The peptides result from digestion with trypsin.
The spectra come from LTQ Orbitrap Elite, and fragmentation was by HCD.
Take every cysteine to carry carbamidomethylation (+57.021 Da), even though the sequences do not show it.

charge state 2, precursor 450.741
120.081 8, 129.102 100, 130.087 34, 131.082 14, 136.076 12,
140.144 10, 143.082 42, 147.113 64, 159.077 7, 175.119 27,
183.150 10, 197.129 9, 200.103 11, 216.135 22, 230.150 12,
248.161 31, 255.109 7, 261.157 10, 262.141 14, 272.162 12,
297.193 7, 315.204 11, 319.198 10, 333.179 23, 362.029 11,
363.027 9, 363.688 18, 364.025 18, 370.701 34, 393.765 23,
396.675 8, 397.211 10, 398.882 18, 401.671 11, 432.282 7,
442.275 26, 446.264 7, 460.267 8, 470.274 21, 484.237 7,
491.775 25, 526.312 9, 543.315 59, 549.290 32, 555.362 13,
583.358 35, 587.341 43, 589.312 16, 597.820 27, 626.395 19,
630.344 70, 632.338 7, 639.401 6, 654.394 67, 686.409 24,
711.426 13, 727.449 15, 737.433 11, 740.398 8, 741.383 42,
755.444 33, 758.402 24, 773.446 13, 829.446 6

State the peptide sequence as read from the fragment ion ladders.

The precursor at m/z 450.741 with charge 2+ has a neutral mass of 899.467 Da.

y ions, from the C-terminus, starting at water plus a proton (19.018):
y1 147.113: +128.095 = K
y2 262.141: +115.028 = D
y3 333.179: +71.038 = A
y4 446.264: +113.085 = L/I
y5 543.315: +97.051 = P
y6 630.344: +87.029 = S
y7 758.402: +128.058 = Q
y8 829.446: +71.044 = A
The whole peptide (MH+) lies 71.03 above the last y ion, matching A

The matching sequence is AAQSPLADK, which has a calculated mass of 899.471 Da. Note that the steps do not separate L from I.

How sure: confident, 99%
Interpreted peaks:
129.102 y_1-H2O
130.087 y_1-NH3
143.082 b_2
147.113 y_1
262.141 y_2
272.162 y_5 2+
333.179 y_3
370.701 y_7-H2O 2+
397.211 int. PLAD
446.264 y_4
543.315 y_5
630.344 y_6
740.398 y_7-H2O
741.383 y_7-NH3
758.402 y_7
829.446 y_8